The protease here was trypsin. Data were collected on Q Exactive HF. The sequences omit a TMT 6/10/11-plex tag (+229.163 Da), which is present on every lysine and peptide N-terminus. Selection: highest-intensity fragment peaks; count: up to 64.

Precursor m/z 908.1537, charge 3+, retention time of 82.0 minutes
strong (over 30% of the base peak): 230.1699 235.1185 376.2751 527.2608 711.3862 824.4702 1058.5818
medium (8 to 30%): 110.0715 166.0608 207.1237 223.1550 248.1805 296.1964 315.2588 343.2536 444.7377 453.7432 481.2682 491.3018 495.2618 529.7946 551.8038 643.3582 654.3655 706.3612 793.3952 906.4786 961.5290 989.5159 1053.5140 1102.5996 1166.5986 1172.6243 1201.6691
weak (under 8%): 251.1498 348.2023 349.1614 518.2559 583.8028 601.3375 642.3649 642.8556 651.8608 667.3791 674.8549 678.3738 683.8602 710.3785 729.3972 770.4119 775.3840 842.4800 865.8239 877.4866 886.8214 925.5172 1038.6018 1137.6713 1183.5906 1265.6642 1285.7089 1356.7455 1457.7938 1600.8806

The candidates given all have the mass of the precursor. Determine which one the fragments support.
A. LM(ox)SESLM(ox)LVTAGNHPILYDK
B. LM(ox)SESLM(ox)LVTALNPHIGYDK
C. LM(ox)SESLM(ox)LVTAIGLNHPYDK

The answer is B, LM(ox)SESLM(ox)LVTALNPHIGYDK. Compare the matched b and y ions: 15 for A, 22 for B and 17 for C.

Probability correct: 0.99
Ion assignments: 376.2751 y1, 491.3018 y2, 654.3655 y3, 711.3862 y4, 824.4702 y5, 961.5290 y6, 481.2682 y6(2+), 1058.5818 y7, 529.7946 y7(2+), 1172.6243 y8, 1285.7089 y9, 643.3582 y9(2+), 1356.7455 y10, 1457.7938 y11, 729.3972 y11(2+), 343.2536 b1, 706.3612 b4, 793.3952 b5, 906.4786 b6, 1053.5140 b7, 1166.5986 b8, 1265.6642 b9, 642.3649 b4-CH4SO, 775.3840 b5-H2O, 842.4800 b6-CH4SO, 989.5159 b7-CH4SO, 1102.5996 b8-CH4SO, 1201.6691 b9-CH4SO, 1600.8806 b13-CH4SO, 315.2588 a1, 886.8214 precursor-CH4SO(3+), 207.1237 int PH-CO, 223.1550 int HI-CO, 235.1185 int PH, 251.1498 int HI, 348.2023 int PHI, 349.1614 int NPH, 110.0715 H immonium, 230.1699 tag ion